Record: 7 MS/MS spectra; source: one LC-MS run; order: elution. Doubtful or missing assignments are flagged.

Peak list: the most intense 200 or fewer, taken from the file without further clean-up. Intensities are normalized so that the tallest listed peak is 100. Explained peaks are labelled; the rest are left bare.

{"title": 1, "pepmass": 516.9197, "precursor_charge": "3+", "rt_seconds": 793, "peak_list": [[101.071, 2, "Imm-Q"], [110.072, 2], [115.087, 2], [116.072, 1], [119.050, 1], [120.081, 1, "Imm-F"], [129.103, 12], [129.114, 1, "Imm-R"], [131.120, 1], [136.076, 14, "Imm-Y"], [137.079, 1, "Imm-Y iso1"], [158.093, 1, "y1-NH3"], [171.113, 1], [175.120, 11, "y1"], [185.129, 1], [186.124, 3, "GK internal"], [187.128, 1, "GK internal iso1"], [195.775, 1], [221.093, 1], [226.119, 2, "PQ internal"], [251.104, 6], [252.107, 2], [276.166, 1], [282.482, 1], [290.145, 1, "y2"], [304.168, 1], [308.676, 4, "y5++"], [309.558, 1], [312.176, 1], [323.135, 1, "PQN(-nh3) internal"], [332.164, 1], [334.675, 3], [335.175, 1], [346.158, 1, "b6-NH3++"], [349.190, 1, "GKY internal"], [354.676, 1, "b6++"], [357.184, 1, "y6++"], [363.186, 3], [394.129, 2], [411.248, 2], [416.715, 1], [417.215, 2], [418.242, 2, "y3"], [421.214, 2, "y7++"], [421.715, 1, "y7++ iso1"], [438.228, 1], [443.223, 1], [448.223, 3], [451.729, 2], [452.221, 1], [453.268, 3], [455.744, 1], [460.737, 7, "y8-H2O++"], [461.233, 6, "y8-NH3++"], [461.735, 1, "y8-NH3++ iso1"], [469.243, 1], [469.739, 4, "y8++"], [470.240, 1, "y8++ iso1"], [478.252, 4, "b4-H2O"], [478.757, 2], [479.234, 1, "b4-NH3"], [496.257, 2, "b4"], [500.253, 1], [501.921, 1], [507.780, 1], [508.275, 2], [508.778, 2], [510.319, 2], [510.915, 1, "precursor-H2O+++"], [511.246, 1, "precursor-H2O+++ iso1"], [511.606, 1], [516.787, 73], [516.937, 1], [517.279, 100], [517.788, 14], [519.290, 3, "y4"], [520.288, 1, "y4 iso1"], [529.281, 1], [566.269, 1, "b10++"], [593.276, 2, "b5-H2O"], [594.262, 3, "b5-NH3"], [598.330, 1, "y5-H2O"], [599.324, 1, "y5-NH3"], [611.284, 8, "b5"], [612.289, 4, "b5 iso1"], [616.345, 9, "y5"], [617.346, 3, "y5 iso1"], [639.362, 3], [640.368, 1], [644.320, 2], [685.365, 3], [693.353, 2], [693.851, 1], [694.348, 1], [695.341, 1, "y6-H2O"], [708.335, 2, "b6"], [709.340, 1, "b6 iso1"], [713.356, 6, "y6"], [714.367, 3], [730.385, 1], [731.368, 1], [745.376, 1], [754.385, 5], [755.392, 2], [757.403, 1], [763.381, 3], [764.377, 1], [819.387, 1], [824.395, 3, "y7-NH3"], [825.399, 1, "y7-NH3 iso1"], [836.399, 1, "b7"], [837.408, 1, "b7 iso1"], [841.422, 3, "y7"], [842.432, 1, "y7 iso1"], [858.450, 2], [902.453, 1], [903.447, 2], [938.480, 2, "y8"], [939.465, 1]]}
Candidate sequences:
1. FGKYDPQN(-nh3)PTKDR 0.75

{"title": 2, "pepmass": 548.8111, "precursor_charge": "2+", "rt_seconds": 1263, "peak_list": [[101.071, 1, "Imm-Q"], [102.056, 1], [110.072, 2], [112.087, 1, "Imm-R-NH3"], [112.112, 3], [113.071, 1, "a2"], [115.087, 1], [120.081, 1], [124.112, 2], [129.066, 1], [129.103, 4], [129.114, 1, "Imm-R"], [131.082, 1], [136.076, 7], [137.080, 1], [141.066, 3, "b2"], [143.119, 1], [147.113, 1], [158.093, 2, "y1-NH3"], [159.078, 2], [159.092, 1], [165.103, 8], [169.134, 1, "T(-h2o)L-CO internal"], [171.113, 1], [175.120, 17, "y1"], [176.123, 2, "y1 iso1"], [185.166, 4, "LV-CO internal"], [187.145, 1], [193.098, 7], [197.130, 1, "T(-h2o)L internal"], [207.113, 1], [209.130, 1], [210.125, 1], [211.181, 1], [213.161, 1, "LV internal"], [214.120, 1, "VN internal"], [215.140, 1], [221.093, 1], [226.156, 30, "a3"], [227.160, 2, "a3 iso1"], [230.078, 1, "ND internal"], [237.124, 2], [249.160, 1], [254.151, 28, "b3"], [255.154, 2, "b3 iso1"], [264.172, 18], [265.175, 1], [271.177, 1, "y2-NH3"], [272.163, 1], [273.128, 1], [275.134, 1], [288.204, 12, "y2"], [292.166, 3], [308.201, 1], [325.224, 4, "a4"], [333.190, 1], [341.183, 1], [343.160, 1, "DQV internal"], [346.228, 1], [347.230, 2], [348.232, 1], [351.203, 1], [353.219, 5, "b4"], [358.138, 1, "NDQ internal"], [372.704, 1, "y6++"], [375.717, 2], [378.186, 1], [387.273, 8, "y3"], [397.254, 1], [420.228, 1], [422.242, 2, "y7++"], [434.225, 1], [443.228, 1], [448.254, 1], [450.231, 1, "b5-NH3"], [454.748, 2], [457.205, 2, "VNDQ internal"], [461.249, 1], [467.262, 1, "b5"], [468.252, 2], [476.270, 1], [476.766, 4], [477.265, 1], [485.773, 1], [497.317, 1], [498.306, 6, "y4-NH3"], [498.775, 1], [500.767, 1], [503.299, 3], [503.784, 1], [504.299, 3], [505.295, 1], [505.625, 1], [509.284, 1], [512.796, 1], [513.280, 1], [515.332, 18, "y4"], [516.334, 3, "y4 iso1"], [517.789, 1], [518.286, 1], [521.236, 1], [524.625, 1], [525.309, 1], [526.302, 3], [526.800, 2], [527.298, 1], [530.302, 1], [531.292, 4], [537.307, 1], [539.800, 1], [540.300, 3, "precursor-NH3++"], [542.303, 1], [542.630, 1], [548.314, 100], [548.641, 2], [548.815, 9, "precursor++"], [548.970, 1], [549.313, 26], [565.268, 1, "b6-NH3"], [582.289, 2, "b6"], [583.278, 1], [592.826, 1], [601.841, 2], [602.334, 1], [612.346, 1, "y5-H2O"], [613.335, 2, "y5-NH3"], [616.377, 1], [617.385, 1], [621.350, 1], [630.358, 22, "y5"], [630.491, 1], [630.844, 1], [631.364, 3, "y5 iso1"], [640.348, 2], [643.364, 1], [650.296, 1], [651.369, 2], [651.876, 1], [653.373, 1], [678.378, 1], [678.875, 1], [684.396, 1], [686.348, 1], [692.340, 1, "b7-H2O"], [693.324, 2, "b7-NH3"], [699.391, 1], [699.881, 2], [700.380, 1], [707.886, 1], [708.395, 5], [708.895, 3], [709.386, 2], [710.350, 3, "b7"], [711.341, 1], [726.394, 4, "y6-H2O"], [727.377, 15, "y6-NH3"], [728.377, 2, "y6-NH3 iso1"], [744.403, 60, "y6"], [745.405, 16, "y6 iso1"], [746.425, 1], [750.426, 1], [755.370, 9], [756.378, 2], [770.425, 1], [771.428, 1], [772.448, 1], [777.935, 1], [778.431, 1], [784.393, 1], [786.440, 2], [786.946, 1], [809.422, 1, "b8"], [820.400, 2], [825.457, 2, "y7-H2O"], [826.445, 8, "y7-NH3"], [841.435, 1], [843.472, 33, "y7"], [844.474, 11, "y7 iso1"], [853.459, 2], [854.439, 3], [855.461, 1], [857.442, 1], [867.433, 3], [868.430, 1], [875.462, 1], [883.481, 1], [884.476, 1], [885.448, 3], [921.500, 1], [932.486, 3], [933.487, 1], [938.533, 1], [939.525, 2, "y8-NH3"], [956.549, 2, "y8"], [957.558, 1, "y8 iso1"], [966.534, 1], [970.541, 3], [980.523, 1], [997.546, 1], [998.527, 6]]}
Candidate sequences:
1. GT(-h2o)LVNDQVLR 0.90
Mods: dehydration on T2
Elemental formula: C47H81N15O15
Bonds covered: 8 of 9
Order not shown by the fragments: G1-T2

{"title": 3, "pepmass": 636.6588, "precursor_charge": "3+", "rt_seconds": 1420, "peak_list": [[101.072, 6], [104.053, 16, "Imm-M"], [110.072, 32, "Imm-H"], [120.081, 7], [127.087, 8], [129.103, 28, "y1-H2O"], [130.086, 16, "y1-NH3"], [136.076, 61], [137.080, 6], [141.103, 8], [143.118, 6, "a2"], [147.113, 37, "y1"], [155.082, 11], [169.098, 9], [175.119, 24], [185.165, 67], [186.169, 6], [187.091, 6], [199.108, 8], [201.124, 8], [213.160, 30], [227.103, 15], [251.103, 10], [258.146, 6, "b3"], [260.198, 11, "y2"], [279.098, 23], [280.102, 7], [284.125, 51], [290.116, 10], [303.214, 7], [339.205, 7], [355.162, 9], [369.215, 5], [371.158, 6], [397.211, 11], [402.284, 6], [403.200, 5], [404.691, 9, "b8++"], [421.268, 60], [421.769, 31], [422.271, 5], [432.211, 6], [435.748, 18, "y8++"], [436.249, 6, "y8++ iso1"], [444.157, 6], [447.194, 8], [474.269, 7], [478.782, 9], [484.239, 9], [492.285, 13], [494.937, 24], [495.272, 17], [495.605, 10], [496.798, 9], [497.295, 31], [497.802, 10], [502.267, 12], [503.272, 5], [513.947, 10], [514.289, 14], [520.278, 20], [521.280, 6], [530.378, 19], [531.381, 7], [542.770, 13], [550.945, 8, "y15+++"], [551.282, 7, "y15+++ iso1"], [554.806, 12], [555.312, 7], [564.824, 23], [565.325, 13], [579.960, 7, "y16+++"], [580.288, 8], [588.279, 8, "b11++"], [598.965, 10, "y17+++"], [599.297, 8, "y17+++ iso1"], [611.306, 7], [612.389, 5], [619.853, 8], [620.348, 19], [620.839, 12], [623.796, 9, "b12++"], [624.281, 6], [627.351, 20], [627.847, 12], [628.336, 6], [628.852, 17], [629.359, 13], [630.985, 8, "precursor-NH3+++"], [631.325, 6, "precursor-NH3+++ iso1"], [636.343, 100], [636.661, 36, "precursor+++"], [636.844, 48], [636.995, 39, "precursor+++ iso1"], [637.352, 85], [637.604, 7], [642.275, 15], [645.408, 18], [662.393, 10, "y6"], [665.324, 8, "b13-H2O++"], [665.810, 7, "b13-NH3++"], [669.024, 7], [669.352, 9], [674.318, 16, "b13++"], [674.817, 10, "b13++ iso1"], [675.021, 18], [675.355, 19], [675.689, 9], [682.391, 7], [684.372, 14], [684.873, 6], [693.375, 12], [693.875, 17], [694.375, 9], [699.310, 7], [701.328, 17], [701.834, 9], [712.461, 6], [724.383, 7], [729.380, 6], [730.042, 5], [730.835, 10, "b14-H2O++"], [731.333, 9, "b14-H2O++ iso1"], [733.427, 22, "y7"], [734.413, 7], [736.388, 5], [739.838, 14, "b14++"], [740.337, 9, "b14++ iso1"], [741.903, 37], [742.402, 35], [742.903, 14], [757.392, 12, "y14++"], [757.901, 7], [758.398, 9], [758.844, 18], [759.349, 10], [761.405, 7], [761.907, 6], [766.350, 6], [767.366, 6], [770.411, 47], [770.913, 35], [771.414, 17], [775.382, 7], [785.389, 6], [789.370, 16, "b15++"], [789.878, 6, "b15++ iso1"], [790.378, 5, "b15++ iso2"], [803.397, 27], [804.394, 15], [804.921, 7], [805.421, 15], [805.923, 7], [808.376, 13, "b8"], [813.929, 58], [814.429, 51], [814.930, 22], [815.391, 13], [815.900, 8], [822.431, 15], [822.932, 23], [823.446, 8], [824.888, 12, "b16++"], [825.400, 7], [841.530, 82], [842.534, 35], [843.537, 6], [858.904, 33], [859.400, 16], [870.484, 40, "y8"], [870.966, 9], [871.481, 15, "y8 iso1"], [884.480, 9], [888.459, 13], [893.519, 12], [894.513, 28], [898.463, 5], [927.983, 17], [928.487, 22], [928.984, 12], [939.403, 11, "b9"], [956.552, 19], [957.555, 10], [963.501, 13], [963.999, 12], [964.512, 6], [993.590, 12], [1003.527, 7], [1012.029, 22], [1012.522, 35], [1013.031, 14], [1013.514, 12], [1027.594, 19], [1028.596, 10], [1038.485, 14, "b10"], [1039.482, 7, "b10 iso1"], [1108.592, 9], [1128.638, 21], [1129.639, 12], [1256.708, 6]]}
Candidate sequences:
1. LGSHNANNMVHATMVALK 0.99
Mods: none
Elemental formula: C80H134N26O24S2
Bonds covered: 14 of 17
Order not shown by the fragments: N5-N8

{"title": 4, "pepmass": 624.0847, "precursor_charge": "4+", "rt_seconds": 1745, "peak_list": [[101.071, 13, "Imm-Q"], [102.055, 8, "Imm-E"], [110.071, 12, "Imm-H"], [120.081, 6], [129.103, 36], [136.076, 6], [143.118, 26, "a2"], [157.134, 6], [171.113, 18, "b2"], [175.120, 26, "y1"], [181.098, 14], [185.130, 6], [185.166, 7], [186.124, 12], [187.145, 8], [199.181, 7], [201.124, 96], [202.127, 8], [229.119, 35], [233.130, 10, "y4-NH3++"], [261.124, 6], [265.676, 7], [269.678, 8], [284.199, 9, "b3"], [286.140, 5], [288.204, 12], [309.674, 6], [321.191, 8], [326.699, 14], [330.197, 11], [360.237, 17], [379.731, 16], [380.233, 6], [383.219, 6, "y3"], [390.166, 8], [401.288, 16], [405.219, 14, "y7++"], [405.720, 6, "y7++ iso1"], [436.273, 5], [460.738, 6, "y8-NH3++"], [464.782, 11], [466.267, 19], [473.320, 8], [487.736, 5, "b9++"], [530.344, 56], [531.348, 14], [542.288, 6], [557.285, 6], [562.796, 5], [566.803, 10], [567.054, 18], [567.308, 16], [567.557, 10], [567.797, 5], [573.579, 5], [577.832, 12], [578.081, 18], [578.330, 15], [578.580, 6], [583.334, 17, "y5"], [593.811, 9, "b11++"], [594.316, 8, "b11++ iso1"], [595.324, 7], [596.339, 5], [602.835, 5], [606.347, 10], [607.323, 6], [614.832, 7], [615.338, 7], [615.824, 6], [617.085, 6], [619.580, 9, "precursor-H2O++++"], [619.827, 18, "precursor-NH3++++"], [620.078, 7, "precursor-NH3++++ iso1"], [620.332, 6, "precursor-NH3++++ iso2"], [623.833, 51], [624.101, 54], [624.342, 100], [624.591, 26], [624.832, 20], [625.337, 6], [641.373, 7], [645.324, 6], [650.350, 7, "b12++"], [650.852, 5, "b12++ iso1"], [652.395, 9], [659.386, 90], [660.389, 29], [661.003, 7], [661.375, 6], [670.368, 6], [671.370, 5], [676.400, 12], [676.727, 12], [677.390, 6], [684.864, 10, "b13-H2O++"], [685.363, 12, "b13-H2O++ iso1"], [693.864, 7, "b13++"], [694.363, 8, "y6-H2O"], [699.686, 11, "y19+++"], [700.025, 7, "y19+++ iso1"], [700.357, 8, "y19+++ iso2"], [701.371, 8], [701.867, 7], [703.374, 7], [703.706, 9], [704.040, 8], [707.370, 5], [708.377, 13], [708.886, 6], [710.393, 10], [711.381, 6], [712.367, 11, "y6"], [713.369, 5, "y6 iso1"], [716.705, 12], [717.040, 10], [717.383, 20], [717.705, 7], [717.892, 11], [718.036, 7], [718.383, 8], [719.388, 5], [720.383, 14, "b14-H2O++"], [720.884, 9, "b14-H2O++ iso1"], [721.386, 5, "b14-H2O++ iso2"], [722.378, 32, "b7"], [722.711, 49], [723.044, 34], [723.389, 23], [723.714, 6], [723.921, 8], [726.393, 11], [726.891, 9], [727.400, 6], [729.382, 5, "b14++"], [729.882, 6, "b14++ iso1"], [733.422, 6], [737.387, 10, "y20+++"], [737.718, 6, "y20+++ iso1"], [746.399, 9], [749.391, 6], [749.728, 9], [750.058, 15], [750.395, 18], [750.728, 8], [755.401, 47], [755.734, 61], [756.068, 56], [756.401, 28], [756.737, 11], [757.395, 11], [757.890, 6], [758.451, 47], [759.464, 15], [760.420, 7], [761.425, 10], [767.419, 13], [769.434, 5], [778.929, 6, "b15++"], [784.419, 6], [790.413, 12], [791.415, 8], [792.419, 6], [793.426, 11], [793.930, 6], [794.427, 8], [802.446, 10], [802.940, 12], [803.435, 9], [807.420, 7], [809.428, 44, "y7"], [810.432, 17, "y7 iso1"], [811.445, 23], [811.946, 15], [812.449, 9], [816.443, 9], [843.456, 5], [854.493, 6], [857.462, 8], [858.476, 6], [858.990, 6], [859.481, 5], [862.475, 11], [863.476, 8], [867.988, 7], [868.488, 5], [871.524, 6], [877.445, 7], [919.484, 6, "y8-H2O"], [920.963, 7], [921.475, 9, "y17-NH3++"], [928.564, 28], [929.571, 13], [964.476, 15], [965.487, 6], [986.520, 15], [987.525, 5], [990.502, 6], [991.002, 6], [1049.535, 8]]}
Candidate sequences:
1. AVIITDSDHVILSAVQPETVAHR + a sodium ion in place of a proton (+21.982 Da) (site open) 0.90

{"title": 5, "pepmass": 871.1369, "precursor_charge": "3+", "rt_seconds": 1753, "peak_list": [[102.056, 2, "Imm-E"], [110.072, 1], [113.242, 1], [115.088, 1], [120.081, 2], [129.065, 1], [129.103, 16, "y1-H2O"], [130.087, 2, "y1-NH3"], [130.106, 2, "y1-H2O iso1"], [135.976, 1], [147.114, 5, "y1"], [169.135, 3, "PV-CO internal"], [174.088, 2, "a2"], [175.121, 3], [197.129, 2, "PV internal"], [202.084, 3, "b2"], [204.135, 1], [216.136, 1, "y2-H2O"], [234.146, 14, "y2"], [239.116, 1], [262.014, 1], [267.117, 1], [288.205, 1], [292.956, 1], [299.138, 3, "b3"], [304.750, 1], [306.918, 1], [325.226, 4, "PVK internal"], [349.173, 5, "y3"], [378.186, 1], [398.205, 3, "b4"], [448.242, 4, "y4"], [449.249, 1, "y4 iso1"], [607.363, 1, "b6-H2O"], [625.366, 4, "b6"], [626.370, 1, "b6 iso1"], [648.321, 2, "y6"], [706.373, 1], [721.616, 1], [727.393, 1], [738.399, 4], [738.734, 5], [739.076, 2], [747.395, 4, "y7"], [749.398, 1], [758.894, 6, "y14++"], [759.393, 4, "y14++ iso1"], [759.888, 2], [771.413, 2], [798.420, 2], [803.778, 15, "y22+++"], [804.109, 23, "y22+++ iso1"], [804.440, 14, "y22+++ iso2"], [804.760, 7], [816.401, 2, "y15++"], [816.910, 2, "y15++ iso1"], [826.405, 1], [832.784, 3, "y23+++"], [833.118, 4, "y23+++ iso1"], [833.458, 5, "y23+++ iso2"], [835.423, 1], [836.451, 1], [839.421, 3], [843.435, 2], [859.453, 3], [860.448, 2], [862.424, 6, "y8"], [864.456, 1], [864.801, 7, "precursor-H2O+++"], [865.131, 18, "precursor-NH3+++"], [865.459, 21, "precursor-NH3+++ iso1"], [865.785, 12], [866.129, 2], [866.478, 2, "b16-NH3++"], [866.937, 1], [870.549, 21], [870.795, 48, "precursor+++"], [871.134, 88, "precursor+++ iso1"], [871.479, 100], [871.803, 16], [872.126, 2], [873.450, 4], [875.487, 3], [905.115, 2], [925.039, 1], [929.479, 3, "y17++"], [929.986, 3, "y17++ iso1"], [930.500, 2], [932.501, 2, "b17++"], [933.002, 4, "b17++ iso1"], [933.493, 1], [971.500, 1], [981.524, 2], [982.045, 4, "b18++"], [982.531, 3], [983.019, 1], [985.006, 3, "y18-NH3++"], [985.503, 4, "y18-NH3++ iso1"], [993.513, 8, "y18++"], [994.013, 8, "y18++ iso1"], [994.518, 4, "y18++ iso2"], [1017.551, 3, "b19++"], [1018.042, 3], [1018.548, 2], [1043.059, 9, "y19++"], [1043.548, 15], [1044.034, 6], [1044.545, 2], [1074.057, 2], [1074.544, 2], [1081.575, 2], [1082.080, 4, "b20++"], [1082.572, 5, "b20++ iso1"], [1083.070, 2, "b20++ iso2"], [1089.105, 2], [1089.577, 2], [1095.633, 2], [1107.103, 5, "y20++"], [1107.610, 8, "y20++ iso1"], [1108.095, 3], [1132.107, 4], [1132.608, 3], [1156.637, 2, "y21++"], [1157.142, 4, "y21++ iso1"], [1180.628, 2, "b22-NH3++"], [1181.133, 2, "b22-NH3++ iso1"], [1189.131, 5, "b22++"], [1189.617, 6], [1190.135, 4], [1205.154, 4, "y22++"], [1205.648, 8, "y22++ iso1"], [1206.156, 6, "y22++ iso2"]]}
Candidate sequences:
1. NSPVKVQIIDNVRGLDDVAEVDSK selected as M+1 0.99
Mods: none
Elemental formula: C111H188N32O40
Bonds covered: 17 of 23
Order not shown by the fragments: N11-D16

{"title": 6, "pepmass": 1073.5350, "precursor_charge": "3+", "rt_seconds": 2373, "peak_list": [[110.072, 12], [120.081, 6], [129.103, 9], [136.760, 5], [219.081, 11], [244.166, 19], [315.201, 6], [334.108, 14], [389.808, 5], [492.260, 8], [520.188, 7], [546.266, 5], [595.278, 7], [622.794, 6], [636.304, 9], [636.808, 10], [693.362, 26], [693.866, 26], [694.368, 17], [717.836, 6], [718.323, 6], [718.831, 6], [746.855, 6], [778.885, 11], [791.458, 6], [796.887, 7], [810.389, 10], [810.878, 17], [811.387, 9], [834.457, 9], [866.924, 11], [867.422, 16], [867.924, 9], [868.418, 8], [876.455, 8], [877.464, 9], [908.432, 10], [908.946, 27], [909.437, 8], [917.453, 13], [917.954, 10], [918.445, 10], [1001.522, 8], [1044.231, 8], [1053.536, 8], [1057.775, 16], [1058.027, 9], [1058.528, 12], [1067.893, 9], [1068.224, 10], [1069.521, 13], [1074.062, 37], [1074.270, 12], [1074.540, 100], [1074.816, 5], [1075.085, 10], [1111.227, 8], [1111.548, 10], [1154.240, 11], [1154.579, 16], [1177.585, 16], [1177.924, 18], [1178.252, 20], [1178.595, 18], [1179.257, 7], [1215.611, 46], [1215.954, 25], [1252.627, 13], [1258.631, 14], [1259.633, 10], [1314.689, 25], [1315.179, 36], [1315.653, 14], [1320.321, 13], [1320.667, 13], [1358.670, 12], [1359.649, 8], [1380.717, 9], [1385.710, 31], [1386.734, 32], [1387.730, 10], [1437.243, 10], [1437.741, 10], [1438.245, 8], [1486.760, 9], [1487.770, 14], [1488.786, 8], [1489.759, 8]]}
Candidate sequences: none found

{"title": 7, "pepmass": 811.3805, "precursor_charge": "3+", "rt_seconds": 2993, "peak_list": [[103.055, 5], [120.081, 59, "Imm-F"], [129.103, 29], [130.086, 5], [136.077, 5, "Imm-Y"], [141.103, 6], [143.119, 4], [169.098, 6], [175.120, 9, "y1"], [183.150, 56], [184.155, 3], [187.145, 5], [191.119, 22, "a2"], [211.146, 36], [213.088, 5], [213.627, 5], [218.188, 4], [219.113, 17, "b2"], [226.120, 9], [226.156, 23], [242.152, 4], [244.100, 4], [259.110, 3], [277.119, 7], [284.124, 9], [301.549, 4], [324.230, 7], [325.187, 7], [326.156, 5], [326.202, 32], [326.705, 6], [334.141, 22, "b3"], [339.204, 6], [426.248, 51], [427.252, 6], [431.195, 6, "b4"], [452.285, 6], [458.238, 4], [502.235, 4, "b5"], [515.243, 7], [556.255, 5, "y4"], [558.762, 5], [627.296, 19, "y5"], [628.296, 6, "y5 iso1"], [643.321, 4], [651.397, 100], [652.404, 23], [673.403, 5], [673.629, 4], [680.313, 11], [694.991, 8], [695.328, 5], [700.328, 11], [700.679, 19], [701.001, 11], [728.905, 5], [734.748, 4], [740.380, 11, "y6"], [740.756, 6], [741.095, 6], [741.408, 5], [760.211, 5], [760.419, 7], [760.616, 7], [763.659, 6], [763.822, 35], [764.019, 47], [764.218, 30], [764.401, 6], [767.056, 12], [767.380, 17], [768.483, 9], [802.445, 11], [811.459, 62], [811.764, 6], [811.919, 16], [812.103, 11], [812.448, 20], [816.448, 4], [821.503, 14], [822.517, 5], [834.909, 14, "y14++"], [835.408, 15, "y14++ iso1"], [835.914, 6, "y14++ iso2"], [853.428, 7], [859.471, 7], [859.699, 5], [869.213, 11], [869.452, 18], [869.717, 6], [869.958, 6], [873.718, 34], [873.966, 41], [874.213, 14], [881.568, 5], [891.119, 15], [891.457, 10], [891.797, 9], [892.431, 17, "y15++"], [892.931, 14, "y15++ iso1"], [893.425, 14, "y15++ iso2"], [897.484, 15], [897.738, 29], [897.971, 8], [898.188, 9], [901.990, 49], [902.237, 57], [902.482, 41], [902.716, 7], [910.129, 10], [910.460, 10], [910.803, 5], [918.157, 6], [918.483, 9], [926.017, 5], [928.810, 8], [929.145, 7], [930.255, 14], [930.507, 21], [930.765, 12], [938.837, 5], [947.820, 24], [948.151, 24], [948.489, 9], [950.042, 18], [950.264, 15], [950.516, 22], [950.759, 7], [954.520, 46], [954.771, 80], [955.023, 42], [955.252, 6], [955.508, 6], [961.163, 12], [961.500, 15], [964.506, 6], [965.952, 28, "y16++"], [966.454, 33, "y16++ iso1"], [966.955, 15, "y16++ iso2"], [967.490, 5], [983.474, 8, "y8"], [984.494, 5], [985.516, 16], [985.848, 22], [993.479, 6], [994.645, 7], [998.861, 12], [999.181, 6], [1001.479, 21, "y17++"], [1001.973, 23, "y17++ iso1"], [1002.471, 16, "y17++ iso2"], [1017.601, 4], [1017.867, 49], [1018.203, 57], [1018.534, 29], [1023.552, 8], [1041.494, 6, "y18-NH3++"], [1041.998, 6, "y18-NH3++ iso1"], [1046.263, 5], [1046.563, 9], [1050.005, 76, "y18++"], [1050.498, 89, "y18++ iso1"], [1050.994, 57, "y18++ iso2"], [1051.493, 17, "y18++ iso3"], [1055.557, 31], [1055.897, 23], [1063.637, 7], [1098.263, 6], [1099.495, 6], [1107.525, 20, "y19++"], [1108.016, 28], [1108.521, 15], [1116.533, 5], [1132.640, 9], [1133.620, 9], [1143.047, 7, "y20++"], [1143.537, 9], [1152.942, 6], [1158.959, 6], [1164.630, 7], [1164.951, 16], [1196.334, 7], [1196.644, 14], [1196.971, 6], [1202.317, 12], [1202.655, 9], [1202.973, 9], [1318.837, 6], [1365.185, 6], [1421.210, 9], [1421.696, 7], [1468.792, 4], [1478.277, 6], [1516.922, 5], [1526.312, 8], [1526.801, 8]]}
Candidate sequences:
1. FADPAFDQARQMANEIASYMR 0.99
Mods: none
Elemental formula: C105H158N30O33S2
Bonds covered: 12 of 20
Order not shown by the fragments: Q8-A13, N14-E15, S18-M20

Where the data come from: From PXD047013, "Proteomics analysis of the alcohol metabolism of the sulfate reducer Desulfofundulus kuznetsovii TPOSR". Organism of origin: Desulfofundulus sp. TPOSR. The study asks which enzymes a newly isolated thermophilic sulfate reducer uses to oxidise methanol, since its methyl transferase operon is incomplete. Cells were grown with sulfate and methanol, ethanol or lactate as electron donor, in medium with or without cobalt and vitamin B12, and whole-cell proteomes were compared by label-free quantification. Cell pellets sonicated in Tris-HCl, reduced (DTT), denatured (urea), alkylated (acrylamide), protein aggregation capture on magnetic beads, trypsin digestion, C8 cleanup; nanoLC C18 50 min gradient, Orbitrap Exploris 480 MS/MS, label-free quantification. Experimental condition: strain: TPOSR (DSM 110707); genome: GCF_011393055.1; material: cells; treatment: lactate (20 mM) as electron donor; time: mid-exponential phase. Cleaved with trypsin. Tandem mass spectra were obtained on Orbitrap Exploris 480 by means of HCD fragmentation.